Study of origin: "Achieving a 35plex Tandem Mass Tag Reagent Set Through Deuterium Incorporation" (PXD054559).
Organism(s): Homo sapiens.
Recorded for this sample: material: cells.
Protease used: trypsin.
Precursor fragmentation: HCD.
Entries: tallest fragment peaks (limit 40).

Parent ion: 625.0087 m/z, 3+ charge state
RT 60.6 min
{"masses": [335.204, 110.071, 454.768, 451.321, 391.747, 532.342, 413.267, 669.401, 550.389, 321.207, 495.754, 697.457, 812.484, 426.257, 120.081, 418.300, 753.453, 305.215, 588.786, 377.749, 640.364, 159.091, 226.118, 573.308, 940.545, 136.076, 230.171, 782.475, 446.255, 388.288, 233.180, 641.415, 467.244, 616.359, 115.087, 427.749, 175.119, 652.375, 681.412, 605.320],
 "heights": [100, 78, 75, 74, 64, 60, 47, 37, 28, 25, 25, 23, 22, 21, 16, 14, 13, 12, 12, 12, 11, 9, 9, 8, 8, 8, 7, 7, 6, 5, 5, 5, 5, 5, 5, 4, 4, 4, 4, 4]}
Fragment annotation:
* 451.32 = y1+
* 550.39 = y2+
* 697.46 = y3+
* 812.48 = y4+
* 940.55 = y6+
* 418.30 = b1+
* 532.34 = b2+
* 669.40 = b3+
* 335.20 = b3++
* 391.75 = b4++
* 467.24 = b5++
* 495.75 = b6++
* 588.79 = b8++
* 652.38 = b3-NH3+
* 110.07 = imm. H
* 120.08 = imm. F
* 305.22 = whole tag
Top hit: [TMTpro]-LNHLC[Trioxidation]GADFVK[TMTpro]
Probability correct: 0.90
Chemical formula: C70[13C]14H135N17[15N]4O24S
Calculated monoisotopic mass: 1872.0061 Da
Matched intensity: 66%
Cleavages seen: 10 of 10
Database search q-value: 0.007
Protein's organism: Homo sapiens
Observed mass: 1872.004 Da
Residues whose order the peaks leave open: none